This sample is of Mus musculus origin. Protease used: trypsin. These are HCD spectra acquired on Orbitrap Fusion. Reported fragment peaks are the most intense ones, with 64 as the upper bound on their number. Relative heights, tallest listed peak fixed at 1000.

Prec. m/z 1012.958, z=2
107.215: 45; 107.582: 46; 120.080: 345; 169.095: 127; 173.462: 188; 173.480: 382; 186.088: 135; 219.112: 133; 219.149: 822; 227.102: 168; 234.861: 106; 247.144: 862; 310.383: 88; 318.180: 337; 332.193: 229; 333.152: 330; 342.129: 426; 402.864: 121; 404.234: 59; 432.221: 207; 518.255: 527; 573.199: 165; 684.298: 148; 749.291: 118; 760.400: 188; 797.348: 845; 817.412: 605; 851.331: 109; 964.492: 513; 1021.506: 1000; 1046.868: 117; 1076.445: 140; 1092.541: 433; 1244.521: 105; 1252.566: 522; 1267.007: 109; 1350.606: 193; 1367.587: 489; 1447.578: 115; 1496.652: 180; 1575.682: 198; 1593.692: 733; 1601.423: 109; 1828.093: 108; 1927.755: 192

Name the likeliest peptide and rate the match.
VFANPEDC(+57.02)AGFGK(+114.04)GENAK, 0.99

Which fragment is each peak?
y3 332.193
y5 518.255
y6 760.400
y7 817.412
y8 964.492
y9 1021.506
y10 1092.541
y11 1252.566
y12 1367.587
y12++ 684.298
y13 1496.652
y14 1593.692
y14++ 797.348
b2 247.144
b3 318.180
b4 432.221
y14-H2O 1575.682
a2 219.149
int(AN) 186.088
int(FA) 219.112
int(PE) 227.102
int(FAN) 333.152
int(PED) 342.129
int(PEDC(+57.02)A) 573.199
immonium F 120.080

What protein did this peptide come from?
Microsomal glutathione S-transferase 1 (Mgst1, Q91VS7), residues 43 to 60.

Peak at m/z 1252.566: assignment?
The identity of the m/z 1252.566 peak is y11: the last 11 residues (CAGFGKGENAK), charge 1+.